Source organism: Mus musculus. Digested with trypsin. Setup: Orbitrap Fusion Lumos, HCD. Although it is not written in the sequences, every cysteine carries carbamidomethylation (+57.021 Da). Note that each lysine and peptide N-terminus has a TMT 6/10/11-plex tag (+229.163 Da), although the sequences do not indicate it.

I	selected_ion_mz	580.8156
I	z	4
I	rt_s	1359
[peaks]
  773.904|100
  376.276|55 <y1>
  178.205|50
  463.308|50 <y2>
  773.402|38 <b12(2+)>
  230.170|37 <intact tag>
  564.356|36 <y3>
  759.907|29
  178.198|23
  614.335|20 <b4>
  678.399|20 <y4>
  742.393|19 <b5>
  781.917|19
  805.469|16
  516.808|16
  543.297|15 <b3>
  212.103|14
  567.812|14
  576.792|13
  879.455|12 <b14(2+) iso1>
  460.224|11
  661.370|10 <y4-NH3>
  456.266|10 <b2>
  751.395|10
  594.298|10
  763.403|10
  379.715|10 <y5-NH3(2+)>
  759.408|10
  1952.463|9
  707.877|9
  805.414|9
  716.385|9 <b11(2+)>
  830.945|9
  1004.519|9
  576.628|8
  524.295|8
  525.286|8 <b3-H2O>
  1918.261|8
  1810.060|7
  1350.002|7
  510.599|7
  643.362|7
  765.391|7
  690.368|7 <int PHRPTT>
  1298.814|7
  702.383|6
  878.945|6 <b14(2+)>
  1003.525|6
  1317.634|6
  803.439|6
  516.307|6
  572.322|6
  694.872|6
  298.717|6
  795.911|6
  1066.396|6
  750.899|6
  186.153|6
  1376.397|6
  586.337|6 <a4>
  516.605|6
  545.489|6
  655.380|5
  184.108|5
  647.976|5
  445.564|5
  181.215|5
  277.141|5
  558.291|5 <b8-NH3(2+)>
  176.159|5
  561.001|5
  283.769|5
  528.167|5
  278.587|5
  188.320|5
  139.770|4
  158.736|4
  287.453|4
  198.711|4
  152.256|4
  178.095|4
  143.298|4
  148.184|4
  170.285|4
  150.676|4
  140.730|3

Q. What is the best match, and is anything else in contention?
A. PESAQPHRPTTNPNTSK
Confidence in the match: 0.99